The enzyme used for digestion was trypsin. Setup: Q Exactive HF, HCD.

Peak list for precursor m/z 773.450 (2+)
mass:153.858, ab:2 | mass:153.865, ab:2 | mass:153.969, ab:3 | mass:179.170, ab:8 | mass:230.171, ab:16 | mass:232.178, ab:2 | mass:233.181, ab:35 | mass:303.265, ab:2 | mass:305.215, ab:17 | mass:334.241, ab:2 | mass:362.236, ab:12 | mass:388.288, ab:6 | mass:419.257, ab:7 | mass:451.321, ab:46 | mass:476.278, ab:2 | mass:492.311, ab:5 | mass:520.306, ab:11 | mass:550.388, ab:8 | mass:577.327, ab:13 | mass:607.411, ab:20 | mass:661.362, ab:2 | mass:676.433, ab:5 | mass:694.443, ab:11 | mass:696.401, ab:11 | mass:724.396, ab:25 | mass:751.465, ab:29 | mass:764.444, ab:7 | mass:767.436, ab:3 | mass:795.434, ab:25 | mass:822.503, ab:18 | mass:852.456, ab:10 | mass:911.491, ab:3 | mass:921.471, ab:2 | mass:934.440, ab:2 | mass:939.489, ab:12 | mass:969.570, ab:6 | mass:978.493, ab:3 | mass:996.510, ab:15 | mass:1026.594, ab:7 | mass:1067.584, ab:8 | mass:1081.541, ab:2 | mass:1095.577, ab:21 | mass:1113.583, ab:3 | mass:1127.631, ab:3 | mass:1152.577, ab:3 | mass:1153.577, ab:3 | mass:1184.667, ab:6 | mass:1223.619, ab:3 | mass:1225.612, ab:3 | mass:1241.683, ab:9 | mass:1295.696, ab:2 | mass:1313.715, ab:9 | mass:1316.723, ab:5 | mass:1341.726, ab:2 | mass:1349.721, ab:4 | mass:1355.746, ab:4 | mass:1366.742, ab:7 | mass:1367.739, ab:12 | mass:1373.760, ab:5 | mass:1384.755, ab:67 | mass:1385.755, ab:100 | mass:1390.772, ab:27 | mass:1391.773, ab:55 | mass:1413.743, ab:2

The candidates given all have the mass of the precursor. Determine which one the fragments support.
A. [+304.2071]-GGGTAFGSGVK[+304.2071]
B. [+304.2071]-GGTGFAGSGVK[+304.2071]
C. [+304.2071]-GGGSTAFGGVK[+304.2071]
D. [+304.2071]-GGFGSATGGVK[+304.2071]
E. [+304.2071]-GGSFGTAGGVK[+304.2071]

Answer: B
b and y ion matches: 17 for A, 20 for B, 11 for C, 10 for D and 10 for E.

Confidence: very strong
Peak identities:
305.215	whole tag
334.241	a1+
362.236	b1+
419.257	b2+
451.321	y1+
492.311	a3+
520.306	b3+
550.388	y2+
577.327	b4+
607.411	y3+
676.433	y4-H2O+
694.443	y4+
696.401	a5+
724.396	b5+
751.465	y5+
764.444	parent-H2O++
767.436	a6+
795.434	b6+
822.503	y6+
852.456	b7+
911.491	a8+
921.471	b8-H2O+
939.489	b8+
969.570	y7+
978.493	b9-H2O+
996.510	b9+
1026.594	y8+
1067.584	a10+
1095.577	b10+
1127.631	y9+
1184.667	y10+